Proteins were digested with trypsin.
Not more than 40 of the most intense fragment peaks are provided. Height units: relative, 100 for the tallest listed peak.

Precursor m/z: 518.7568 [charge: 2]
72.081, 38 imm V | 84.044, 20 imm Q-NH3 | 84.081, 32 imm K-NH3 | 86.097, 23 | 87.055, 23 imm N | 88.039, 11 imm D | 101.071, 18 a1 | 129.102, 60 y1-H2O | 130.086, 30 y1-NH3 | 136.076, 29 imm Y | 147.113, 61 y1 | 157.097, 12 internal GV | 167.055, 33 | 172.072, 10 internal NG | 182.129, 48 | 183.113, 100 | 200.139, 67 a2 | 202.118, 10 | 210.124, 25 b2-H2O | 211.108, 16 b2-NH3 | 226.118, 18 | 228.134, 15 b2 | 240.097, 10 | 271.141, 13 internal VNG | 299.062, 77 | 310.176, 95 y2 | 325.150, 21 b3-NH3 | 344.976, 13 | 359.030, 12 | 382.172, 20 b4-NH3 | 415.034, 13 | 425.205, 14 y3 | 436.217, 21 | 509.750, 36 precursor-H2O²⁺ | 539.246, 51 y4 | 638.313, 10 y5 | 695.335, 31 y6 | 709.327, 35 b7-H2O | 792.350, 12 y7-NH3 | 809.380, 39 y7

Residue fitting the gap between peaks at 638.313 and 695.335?
Spacing 57.022 -> glycine (G), residue mass 57.021.

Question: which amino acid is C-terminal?
Residue: lysine (K).

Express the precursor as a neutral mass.
The calculation (m/z − 1.00728) × 2 returns 1035.499 Da.

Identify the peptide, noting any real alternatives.
* QVNGVNDYK: 99%

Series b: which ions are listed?
b2.

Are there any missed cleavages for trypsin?
No site was missed.

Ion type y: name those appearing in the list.
y1, y2, y3, y4, y5, y6 and y7.

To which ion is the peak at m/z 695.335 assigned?
The ion y6 accounts for m/z 695.335: the last 6 residues (GVNDYK), charge 1+.